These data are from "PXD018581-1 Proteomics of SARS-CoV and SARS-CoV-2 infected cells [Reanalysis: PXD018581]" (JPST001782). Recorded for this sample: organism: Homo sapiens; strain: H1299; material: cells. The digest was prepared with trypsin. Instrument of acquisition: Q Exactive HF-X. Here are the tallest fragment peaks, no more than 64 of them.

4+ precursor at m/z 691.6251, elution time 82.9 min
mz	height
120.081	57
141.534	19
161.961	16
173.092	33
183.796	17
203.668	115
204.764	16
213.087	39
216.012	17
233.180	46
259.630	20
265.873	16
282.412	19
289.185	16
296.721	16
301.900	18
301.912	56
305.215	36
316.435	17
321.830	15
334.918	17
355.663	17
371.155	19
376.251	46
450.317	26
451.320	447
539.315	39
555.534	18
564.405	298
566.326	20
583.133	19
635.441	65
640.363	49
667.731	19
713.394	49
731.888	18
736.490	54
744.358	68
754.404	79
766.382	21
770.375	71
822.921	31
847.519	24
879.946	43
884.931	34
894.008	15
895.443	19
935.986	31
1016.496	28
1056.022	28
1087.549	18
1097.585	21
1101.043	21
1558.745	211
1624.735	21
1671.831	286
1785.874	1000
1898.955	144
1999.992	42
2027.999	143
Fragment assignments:
y1: 451.320
y2: 564.405
y3: 635.441
y4: 736.490
b1: 376.251
b2: 539.315
b3: 640.363
b4: 754.404
b6: 1016.496
b10++: 744.358
b11: 1558.745
b12: 1671.831
b13: 1785.874
b14: 1898.955
b15: 2027.999
y5-H2O: 847.519
b13-NH3++: 884.931
b16-H2O++: 1056.022
a15: 1999.992
int. TA: 173.092
F immonium: 120.081
whole tag: 305.215
Call: [TMTpro]-AYTNFDAERDALNIETAIK[TMTpro], probability 0.99
Modified residues: a TMTpro tag on the N-terminus and a TMTpro tag on K19
Molecular formula: C110[13C]14H197N27[15N]4O39
Calculated mass: 2762.4736 Da
Error: -0.8 ppm
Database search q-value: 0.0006
Residues the ladder does not order: F5-D6, A7-D10